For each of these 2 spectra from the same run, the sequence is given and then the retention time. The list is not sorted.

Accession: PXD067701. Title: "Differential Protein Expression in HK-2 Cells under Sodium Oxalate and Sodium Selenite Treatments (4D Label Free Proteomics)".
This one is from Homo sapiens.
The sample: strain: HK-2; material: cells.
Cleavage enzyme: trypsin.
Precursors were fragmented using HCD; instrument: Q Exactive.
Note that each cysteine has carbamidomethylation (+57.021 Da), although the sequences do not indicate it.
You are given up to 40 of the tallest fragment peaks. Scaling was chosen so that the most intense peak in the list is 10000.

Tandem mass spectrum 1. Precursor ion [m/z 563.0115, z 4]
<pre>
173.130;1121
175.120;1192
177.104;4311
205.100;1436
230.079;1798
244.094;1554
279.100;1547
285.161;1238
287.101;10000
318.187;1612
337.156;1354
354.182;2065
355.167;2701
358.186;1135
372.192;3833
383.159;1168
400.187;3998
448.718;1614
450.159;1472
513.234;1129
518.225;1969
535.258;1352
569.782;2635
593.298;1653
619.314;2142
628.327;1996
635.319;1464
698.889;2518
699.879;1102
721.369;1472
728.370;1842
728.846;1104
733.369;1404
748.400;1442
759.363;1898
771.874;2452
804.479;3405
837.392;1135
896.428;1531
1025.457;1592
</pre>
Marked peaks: 175.120 -> y1, 177.104 -> a2, 205.100 -> b2, 448.718 -> y8 2+, 513.234 -> y9 2+, 569.782 -> y10 2+, 619.314 -> y11 2+, 628.327 -> y6, 759.363 -> y7, 771.874 -> y14 2+, 837.392 -> y15 2+, 896.428 -> y8, 1025.457 -> y9
Best match: GFDQQMSSMVIEHMASHGTR - near certain, 99%
tR = 55.0 min

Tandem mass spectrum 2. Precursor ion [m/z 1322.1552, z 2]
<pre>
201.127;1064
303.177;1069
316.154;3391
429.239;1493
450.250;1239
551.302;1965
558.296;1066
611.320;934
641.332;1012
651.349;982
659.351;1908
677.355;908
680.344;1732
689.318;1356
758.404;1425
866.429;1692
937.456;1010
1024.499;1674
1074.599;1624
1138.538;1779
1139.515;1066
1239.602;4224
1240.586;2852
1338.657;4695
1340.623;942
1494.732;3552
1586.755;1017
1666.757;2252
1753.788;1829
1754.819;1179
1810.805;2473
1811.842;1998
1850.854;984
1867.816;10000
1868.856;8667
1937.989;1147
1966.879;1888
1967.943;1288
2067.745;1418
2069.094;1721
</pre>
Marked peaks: 201.127 -> b2, 303.177 -> y2, 316.154 -> b3, 429.239 -> b4, 450.250 -> y3, 551.302 -> y4, 558.296 -> b5-H2O, 659.351 -> b6-H2O, 677.355 -> b6, 680.344 -> y5, 758.404 -> b7-H2O, 866.429 -> y6, 937.456 -> y7, 1024.499 -> y8, 1138.538 -> y9, 1239.602 -> y10, 1338.657 -> y11, 1494.732 -> y13, 1666.757 -> y15, 1753.788 -> y16, 1810.805 -> y17, 1850.854 -> y18-NH3
Best match: SLDIFTVGGSGDGVVTNSAWETFQR - near certain, 99%
tR = 132.7 min